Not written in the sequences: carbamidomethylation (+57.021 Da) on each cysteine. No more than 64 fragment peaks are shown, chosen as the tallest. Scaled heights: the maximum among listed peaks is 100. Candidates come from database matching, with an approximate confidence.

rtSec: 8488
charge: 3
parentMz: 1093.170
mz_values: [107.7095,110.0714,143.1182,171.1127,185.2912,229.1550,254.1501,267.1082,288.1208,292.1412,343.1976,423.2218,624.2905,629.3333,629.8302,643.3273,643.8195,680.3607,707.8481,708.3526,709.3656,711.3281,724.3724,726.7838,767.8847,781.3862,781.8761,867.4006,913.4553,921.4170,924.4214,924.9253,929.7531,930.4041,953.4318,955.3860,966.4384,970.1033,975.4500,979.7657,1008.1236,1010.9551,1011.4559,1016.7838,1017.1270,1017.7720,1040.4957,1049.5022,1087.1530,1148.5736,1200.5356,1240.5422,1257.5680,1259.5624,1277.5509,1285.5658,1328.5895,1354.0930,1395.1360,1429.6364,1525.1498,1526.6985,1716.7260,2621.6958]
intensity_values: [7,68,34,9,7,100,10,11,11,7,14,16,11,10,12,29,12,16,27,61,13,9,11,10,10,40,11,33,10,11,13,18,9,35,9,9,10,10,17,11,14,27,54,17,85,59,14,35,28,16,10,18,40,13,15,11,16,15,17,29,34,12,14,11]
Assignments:
y2	229.1550
y3	343.1976
y6	724.3724
y7	781.3862
y10	1040.4957
y11	1200.5356
y12	1257.5680
y13	1328.5895
y14	1429.6364
y17	1716.7260
y24^2	1285.5658
y25^2	1354.0930
b2	171.1127
b10	1049.5022
b11	1148.5736
b12^2	643.3273
b13^2	707.8481
b16^2	867.4006
b17^2	924.9253
b18^2	975.4500
b19^2	1010.9551
b25^2	1277.5509
b29^2	1525.1498
y12-NH3	1240.5422
y15-H2O	1526.6985
b3-H2O	254.1501
b18-H2O^2	966.4384
a2	143.1182
prec-H2O^3	1087.1530
int(HE)	267.1082
int(GPH)	292.1412
imm(H)	110.0714
b19^2 iso1	1011.4559
Putative peptide: GLTEGLHGFHVHEFGDN[Deamidated]TAGCTSAGPHFNPL
Assignment confidence: confident
Modifications: deamidation on N17
Calculated mass: 3276.4683 Da
Share of listed intensity explained: 60%
Bond coverage: 18 of 30
Protein: Superoxide dismutase [Cu-Zn] (SOD1, P00441)
Protein positions: 38-68
Taxon: Homo sapiens
Order not fixed by the main ion series: G1-L2, T3-L6, G8-H10, G15-D16, T22-A24, P26-F28, P30-L31

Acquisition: The sample material stems from Homo sapiens. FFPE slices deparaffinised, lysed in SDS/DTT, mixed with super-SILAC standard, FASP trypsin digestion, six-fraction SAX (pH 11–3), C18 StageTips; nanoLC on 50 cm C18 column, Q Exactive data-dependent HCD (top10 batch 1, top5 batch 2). The sample: material: formalin-fixed paraffin-embedded tumor tissue; clinical group: diffuse large B-cell lymphoma; mixed: patient tumor and super-SILAC cell line standard; extract: tryptic peptides, strong anion exchange fractionation. Ions fragmented via HCD.